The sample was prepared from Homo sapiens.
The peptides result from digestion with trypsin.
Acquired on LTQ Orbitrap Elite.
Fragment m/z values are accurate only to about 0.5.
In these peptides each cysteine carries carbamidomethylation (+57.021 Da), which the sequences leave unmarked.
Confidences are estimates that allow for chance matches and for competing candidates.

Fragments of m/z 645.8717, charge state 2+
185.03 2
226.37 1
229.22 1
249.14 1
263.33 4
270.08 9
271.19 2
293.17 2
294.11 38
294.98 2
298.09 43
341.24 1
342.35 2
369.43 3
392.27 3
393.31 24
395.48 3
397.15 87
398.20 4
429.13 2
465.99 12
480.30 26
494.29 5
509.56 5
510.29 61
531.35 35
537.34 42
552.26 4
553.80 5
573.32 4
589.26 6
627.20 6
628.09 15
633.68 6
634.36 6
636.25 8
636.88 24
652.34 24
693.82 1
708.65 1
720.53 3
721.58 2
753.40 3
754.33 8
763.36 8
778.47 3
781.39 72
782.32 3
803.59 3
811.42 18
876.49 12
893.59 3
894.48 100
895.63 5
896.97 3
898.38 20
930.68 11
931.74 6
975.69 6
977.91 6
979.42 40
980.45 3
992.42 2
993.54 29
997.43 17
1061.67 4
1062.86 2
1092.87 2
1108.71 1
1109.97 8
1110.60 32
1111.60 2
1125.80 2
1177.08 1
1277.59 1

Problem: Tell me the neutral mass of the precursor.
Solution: M = (m/z − 1.00728) × 2 = 1289.729 Da.

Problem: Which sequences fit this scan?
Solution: LSPVLDGVSELR[Label:13C(6)] (99%)

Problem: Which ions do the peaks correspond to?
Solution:
- 894.48: y8
- 397.15: b4
- 781.39: y7
- 510.29: y4 or b5
- 298.09: b3
- 979.42: b10-18
- 294.11: y2
- 1110.60: b11
- 993.54: y9
- 636.88: prec-18(2+)
- 997.43: b10
- 876.49: y8-18
- 270.08: a3
- 763.36: b8-18 or y7-18
- 589.26: y11(2+)
- 895.63: y8 M+1
- 398.20: b4 M+1
- 980.45: b10-18 M+1
- 782.32: y7 M+1
- 753.40: a8
- 1111.60: b11 M+1

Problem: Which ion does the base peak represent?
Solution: m/z 894.48 = y8; the last 8 residues (LDGVSELR), charge 1+.

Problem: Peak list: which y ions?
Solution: y2, y7, y8, y9 and y11.

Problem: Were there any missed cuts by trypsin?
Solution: No missed cleavages.